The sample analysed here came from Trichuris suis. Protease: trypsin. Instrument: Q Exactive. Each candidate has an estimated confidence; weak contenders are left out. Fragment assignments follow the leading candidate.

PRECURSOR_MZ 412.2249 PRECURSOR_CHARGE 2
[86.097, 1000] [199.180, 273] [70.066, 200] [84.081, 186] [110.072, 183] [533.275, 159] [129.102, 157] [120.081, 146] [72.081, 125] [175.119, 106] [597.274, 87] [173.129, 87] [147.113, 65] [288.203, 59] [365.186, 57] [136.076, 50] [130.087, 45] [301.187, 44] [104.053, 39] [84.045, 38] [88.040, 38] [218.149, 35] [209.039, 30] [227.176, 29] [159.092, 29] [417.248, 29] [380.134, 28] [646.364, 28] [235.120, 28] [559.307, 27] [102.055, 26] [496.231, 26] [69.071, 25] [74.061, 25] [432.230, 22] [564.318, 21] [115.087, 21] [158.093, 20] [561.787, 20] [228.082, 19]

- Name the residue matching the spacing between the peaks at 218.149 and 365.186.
  Peak-to-peak difference 147.037; matches methionine (M) with oxidation, residue mass 147.035.

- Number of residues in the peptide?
  Its length is 7 residues.

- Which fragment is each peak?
  147.11 [y1 +K] | 218.15 [y2 +A] | 365.19 [y3 +M(ox)] | 496.23 [y4 +M] | 597.27 [y5 +T] | 227.18 [b2 +II] | 129.10 [y1-H2O] | 130.09 [y1-NH3] | 301.19 [y3-CH4SO] | 432.23 [y4-CH4SO] | 533.28 [y5-CH4SO] | 646.36 [y6-CH4SO] | 199.18 [a2] | 380.13 [internal TMM(ox)] | 74.06 [immonium T] | 84.08 [immonium K-NH3] | 86.10 [immonium L/I] | 104.05 [immonium M]

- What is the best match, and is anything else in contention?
  IITMM(ox)AK 0.95

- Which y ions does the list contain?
  y1, y2, y3, y4 and y5.

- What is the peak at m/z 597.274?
  The annotation at m/z 597.274 is y5, which stands for the last 5 residues (TMMAK), charge 1+.

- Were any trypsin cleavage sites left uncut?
  It has none.